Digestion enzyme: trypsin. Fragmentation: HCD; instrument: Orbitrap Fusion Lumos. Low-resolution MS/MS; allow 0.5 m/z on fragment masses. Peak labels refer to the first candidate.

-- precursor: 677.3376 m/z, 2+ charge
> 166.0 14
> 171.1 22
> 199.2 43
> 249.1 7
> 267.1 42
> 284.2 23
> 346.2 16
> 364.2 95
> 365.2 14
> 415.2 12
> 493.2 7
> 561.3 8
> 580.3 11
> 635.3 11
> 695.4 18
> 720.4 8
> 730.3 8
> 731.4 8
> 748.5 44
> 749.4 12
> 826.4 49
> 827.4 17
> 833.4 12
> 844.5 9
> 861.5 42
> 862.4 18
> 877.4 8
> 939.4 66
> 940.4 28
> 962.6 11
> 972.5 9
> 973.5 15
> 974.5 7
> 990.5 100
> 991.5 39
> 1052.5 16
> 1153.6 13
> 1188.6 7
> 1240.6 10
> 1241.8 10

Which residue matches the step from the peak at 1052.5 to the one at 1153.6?
Difference 101.1, in line with threonine (T) (residue mass 101.0).

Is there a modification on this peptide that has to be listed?
No, none.

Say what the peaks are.
580.3 (y4); 695.4 (y5 +D); 826.4 (y6 +M); 939.4 (y7 +L); 1052.5 (y8 +I); 1153.6 (y9 +T); 1240.6 (y10 +S); 415.2 (b4); 284.2 (b3-H2O); 827.4 (y6 M+1); 940.4 (y7 M+1)

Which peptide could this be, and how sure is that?
LSTILMDEEFR (confidence 99%)

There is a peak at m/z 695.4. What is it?
Ion: y5. m/z: 695.4. Corresponds to the last 5 residues (DEEFR), charge 1+.

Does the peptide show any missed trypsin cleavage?
It has none.

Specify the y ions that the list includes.
y4, y5, y6, y7, y8, y9 and y10.